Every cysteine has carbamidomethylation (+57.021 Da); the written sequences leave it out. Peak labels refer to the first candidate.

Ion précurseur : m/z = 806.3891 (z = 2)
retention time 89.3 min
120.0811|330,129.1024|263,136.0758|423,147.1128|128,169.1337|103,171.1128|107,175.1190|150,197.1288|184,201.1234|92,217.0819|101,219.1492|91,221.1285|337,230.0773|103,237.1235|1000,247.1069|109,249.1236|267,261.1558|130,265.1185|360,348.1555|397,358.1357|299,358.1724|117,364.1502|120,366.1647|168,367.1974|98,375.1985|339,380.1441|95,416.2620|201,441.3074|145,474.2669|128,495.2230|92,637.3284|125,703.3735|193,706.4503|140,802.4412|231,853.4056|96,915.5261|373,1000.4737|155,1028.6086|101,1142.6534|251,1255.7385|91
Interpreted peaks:
147.1128	y1 +K
261.1558	y2 +N
375.1985	y3 +N
474.2669	y4 +V
637.3284	y5 +Y
853.4056	y7 +TD
1000.4737	y8 +F
265.1185	b2 +TY
366.1647	b3 +T
129.1024	y1-H2O
358.1724	y3-NH3
247.1069	b2-H2O
348.1555	b3-H2O
495.2230	b4-H2O
237.1235	a2
217.0819	TD internal
221.1285	TF-CO internal
249.1236	TF internal
364.1502	FTD internal
380.1441	TDY internal
120.0811	Imm-F
136.0758	Imm-Y
Candidate peptides:
#1 TYTFVFTDYVNNK (99%)
Molecular formula: C76H106N16O23
Monoisotopic mass: 1610.7617 Da
Precursor error: +1.2 ppm
Share of listed intensity explained: 64%
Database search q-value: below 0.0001
Protein match: Clumping factor B (clfB, Q99R07)
Species: Staphylococcus aureus
Precursor neutral mass: 1610.764 Da
Residues the ladder does not order: T1-Y2, F4-V5, T7-D8
Probable second peptide in the scan: NDQINILVATDVAAR, 2+, precursor 806.94. Ions: y1 175.1190, b2 230.0773, b3 358.1357, y4 416.2620, y7 703.3735, y8 802.4412, y9 915.5261, y10 1028.6086, y11 1142.6534, y12 1255.7385

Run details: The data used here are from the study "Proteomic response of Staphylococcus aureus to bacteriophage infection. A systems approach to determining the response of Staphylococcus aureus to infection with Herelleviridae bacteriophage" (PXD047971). Taxonomy: Staphylococcus aureus. Sample conditions: strain: SA191REV (sequence type 239); material: cells; medium: LB. The proteins underwent trypsin digestion. The mass spectrometer was Q Exactive HF.